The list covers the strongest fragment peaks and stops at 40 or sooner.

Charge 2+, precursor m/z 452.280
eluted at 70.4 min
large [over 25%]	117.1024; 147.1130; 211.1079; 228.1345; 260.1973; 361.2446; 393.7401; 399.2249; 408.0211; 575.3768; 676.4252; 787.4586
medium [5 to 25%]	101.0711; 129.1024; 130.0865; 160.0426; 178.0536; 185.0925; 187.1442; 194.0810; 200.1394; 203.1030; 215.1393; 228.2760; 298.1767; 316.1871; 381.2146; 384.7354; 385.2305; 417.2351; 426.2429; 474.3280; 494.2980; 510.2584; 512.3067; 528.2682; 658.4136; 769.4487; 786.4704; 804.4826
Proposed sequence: VQTTLTLK
Est. probability: 99%
Formula: C40H74N10O13
Share of listed intensity explained: 70%
Precursor neutral mass: 902.545 Da
Specificity: one end was not made by the enzyme
Residues the ladder does not order: none
Matched peaks: 101.0711 immonium Q, 129.1024 y1-H2O, 130.0865 y1-NH3, 147.1130 y1, 185.0925 int(TT-H2O), 187.1442 int(TL-CO), 200.1394 a2, 203.1030 int(TT), 211.1079 b2-NH3, 215.1393 int(TL), 228.1345 b2, 260.1973 y2, 298.1767 int(TTL-H2O), 316.1871 int(TTL), 361.2446 y3, 393.7401 y7-H2O^2, 417.2351 int(TTLT), 474.3280 y4, 575.3768 y5, 658.4136 y6-H2O, 676.4252 y6, 786.4704 y7-H2O, 787.4586 y7-NH3, 804.4826 y7

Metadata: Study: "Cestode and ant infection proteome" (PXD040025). Organism(s): Temnothorax nylanderi. The study asks how the cestode Anomotaenia brevis changes its ant intermediate host Temnothorax nylanderi, which lives longer and changes behaviour and colour when infected. Haemolymph proteomes of infected ants and uninfected ants were compared to find parasite-secreted proteins and shifts in host proteins. The protein sample was treated with trypsin for digestion. Run on Q Exactive HF, fragmented with HCD.